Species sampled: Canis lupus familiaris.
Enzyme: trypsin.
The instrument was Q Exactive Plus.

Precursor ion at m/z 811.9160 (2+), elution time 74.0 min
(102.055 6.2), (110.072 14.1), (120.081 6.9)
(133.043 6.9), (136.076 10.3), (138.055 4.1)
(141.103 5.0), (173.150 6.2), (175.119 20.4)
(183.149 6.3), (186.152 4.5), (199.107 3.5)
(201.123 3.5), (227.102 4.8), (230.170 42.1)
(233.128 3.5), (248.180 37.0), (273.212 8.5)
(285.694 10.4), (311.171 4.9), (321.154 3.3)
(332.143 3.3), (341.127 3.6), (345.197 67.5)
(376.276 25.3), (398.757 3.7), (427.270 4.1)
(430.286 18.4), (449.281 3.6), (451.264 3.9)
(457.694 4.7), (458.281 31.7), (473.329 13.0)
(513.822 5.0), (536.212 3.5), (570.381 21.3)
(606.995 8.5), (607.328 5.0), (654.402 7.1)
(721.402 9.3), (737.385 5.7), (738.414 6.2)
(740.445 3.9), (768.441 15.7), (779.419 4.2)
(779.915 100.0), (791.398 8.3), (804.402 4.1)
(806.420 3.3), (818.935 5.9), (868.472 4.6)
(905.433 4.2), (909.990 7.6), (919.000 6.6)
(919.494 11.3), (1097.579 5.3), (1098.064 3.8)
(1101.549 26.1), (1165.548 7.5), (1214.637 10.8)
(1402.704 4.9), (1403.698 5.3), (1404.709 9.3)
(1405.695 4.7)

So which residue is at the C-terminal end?
Arginine, R.

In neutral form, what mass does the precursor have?
By the relation M = (m/z − 1.00728) × 2, M is 1621.817 Da.

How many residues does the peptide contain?
It contains 11 residues.

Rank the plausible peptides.
[+229.1629]-DIPVNPM[+15.9949]C[+57.0215]IYR
Probability: 99%

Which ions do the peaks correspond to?
C(cam) immonium (133.043), Y immonium (136.076), y(1) (175.119), cleaved tag (230.170), int. PVN (311.171), y(2)-NH3 (321.154), b(1) (345.197), a(2) (430.286), y(3) (451.264), b(2) (458.281), b(4) (654.402), a(5) (740.445), b(5) (768.441), prec-CH4SO 2+ (779.915), y(7)-CH4SO (905.433), y(9)-CH4SO (1101.549), y(9) (1165.548), y(10)-CH4SO (1214.637)

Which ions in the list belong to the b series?
b1, b2, b4 and b5.

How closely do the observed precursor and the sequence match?
With a calculated m/z of 811.9152, the error comes to +0.9 ppm.

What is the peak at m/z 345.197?
The ion b(1) accounts for m/z 345.197: the first residue (D), charge 1+.

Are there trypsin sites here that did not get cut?
Missed sites: 0.